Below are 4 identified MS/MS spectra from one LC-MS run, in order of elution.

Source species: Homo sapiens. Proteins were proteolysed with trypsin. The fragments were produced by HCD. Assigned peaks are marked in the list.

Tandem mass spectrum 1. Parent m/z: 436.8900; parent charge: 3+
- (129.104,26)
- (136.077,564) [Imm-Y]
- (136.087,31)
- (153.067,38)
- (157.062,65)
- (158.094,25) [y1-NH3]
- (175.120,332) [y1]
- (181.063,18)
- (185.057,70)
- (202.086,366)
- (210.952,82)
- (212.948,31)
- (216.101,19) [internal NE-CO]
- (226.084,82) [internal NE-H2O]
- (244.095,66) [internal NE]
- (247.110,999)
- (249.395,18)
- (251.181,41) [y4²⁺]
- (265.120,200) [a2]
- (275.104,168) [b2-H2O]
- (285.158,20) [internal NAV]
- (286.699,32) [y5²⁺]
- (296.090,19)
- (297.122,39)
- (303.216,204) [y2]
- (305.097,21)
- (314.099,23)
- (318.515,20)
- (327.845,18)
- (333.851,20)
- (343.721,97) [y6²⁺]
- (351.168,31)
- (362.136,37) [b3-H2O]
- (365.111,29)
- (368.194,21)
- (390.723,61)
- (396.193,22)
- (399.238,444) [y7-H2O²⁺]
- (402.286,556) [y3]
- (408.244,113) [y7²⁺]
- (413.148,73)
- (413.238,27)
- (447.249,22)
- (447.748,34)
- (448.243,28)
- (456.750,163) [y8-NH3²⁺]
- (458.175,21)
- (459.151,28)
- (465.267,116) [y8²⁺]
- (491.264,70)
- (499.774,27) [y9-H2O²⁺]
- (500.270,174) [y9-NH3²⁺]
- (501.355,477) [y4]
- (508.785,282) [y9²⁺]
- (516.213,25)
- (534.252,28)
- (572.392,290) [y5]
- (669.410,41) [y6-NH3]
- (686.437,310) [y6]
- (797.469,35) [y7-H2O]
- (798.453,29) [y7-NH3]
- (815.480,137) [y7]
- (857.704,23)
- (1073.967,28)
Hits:
  EYSNENAVVKR (prob. 90%)
Chemical formula: C55H89N17O20 | Intensity explained: 67% | Source protein: Receptor-interacting serine/threonine-protein kinase 1 (RIPK1, Q13546) | Location: 307-317

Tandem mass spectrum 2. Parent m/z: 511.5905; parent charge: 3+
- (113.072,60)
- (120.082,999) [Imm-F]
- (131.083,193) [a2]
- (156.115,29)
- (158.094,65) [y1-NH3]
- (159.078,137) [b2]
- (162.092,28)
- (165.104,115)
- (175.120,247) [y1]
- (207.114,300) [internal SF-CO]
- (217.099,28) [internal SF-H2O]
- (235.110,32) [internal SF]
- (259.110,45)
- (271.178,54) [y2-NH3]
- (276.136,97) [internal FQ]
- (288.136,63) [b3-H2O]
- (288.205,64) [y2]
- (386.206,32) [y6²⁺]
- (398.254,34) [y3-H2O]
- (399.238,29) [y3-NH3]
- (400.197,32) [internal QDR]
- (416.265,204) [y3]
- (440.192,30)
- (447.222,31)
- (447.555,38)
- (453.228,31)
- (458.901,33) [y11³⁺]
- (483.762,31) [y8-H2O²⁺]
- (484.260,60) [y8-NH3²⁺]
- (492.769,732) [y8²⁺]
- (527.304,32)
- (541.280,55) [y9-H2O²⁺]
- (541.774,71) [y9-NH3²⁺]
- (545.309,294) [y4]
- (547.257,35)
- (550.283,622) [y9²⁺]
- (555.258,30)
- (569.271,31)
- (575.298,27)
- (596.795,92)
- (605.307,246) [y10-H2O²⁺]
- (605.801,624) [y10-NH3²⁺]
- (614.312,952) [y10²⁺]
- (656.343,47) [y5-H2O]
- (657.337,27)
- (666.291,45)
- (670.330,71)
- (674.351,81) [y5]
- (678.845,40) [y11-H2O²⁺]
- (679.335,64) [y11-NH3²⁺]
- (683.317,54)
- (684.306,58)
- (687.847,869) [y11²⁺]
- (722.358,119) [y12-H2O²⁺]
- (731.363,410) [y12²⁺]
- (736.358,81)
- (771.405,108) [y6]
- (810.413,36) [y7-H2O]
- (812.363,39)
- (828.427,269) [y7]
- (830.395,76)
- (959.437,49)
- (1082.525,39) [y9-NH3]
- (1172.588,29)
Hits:
  ASFQDRGPEEQLR (prob. 99%)
Chemical formula: C64H101N21O23 | Intensity explained: 88% | Source protein: Protein N-terminal asparagine amidohydrolase (NTAN1, Q96AB6) | Location: 192-204

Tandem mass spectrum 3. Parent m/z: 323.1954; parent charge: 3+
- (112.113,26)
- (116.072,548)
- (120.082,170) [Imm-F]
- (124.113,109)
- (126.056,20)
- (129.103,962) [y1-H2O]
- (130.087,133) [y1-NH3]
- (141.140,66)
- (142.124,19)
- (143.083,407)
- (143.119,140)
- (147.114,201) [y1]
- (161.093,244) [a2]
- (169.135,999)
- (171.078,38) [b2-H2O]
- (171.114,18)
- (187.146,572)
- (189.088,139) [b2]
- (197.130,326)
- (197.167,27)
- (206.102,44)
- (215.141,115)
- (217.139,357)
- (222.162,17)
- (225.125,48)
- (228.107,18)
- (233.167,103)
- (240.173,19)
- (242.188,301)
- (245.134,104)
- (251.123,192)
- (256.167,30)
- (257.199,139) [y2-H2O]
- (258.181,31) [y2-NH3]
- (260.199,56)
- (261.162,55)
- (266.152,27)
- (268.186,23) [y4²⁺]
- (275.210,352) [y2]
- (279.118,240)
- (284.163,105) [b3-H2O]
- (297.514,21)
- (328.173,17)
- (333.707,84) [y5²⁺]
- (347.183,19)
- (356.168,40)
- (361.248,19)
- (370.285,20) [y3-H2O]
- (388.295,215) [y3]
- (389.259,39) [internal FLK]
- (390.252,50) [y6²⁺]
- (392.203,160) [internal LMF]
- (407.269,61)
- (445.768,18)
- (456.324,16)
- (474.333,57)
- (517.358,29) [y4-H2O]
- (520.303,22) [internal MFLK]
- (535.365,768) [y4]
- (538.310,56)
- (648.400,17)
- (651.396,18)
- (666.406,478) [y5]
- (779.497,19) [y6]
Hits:
  STLMFLKK (prob. 99%)
Chemical formula: C45H78N10O11S | Intensity explained: 45% | Source protein: Protein N-terminal asparagine amidohydrolase (NTAN1, Q96AB6) | Location: 270-277

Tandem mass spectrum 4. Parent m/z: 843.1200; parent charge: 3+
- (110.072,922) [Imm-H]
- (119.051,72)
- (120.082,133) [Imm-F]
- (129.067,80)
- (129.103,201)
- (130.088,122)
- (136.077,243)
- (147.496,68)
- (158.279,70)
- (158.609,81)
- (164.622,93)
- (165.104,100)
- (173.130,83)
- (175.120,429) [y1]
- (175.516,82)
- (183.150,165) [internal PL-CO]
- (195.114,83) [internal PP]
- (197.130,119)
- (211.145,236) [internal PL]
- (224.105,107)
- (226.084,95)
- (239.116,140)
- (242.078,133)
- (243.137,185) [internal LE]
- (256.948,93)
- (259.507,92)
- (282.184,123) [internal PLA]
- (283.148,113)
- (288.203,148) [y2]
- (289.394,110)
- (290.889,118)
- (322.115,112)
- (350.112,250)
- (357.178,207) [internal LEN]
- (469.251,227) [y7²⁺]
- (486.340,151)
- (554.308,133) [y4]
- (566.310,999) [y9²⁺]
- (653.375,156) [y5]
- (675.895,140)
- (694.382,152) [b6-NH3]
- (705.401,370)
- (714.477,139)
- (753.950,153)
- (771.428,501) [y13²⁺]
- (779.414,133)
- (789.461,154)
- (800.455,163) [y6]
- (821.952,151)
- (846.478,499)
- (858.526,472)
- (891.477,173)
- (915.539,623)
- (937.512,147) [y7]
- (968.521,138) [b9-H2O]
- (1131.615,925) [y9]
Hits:
  QILENLSTSPLAEPPHFVEHIR (prob. 90%)
Chemical formula: C114H179N31O34 | Intensity explained: 51% | Source protein: Protein N-terminal asparagine amidohydrolase (NTAN1, Q96AB6) | Location: 248-269